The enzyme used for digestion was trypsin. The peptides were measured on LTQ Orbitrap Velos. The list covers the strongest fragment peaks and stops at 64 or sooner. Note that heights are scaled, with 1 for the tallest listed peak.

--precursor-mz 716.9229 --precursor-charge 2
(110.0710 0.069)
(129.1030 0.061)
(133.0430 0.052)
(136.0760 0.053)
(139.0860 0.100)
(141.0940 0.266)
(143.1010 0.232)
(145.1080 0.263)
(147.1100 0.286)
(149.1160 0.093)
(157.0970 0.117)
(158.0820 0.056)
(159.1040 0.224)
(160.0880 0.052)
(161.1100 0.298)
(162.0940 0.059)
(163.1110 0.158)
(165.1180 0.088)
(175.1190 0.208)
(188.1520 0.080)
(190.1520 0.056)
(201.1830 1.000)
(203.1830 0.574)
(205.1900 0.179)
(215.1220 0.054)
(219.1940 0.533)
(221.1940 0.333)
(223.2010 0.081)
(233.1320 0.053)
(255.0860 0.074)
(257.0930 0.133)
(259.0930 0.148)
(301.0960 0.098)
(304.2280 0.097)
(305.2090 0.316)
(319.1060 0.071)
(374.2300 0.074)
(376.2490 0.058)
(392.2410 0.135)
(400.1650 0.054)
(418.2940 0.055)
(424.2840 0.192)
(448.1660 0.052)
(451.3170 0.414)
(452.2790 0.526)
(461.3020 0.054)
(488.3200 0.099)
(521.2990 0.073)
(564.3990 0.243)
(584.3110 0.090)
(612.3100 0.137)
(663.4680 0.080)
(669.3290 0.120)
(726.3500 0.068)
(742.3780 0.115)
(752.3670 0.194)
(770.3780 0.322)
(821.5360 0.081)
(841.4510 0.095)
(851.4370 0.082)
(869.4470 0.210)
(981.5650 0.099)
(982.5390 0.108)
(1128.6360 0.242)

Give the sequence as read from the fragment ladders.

From precursor m/z 716.9229 and charge 2+, the neutral mass comes to 1431.831 Da.

The y-ion series, read from the C-terminus, with a start of 19.018 (water plus a proton):
y1 451.3170: +432.2992 = K(+304.21)
y2 564.3990: +113.0820 = L/I
y3 663.4680: +99.0690 = V
y5 821.5360: +158.0680 = a gap (could be A + S, or G + T, in either order)
y6 981.5650: +160.0290 = C(+57.02)
How far from the last y ion to MH+? 451.27 = F with the terminal +304.21

b series read N-terminus first; origin at a proton (1.007):
b1 452.2790: +451.2717 = F with the terminal +304.21
b2 612.3100: +160.0310 = C(+57.02)
b3 669.3290: +57.0190 = G
b4 770.3780: +101.0490 = T
b5 869.4470: +99.0690 = V
End of the b ladder to MH+ - H2O: 545.38 = a gap (could be K(+304.21) + L/I, in either order)

The matched peptide is [+304.2054]-FC[+57.0215]GTVLK[+304.2054], calculated mass 1431.837 Da. Telling L from I takes more than these masses.

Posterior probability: 0.99
Assigned peaks: 452.28 b1 | 451.32 y1 | 770.38 b4 | 305.21 cleaved tag | 564.40 y2 | 869.45 b5 | 752.37 b4-H2O | 424.28 a1 | 612.31 b2 | 669.33 b3 | 742.38 a4 | 981.57 y6 | 301.10 internal C[+57.0215]GT-H2O | 841.45 a5 | 584.31 a2 | 851.44 b5-H2O | 821.54 y5 | 663.47 y3 | 319.11 internal C[+57.0215]GT | 133.04 imm(C(cam))